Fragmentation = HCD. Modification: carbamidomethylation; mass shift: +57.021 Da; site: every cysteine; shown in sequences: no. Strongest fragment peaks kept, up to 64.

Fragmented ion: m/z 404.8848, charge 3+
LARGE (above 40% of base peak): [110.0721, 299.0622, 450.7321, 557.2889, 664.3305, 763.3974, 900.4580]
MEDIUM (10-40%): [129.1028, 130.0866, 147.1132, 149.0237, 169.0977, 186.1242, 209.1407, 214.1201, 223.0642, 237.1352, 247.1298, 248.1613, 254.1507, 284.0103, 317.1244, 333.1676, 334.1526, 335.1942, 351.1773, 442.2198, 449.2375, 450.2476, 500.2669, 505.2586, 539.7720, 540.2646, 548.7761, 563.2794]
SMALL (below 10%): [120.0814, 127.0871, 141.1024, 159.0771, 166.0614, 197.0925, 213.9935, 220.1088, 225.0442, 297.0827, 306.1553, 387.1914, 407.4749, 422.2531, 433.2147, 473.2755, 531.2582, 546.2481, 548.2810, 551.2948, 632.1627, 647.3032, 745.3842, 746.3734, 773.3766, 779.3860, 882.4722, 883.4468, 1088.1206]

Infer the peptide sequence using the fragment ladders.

The precursor at m/z 404.8848, charge 3+, has a neutral mass of 1211.633 Da.

y ladder, starting at 19.018 for water plus a proton, read from the C-terminus:
y1 147.1132: +128.0954 = K
y2 248.1613: +101.0481 = T
y3 335.1942: +87.0329 = S
y4 449.2375: +114.0433 = N
y5 563.2794: +114.0419 = N
y6 664.3305: +101.0511 = T
y7 763.3974: +99.0669 = V
y8 900.4580: +137.0606 = H
The last y ion falls 312.18 short of MH+, which corresponds to a gap, left open

b ions read from the N-terminal end; the starting point is a proton (1.007):
b2 214.1201: +213.1128 = maybe G + R, or N + V; order not shown
b4 450.2476: +236.1275 = maybe H + V; order not shown

Between the cleavages of b 214.1201 and y 900.4580, by the precursor mass: 99.07 = V

Reading, N- to C-terminus: <gap 213.1128>VHVTNNSTK (unresolved stretches are given as masses).

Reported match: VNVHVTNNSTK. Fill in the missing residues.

213.1128 Da is VN, whose residues add up to 213.111.
The whole peptide comes to 1211.626 Da, against 1211.633 measured.

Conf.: 0.99
Explained peaks: 147.1132 -> y1+, 248.1613 -> y2+, 335.1942 -> y3+, 449.2375 -> y4+, 563.2794 -> y5+, 664.3305 -> y6+, 763.3974 -> y7+, 900.4580 -> y8+, 450.7321 -> y8++, 500.2669 -> y9++, 557.2889 -> y10++, 214.1201 -> b2+, 450.2476 -> b4+, 129.1028 -> y1-H2O+, 130.0866 -> y1-NH3+, 647.3032 -> y6-NH3+, 745.3842 -> y7-H2O+, 746.3734 -> y7-NH3+, 442.2198 -> y8-NH3++, 548.2810 -> y10-H2O++, 548.7761 -> y10-NH3++, 197.0925 -> b2-NH3+, 186.1242 -> a2+, 422.2531 -> a4+, 209.1407 -> VH-CO internal, 237.1352 -> VH internal, 351.1773 -> NVH internal, 110.0721 -> imm(H)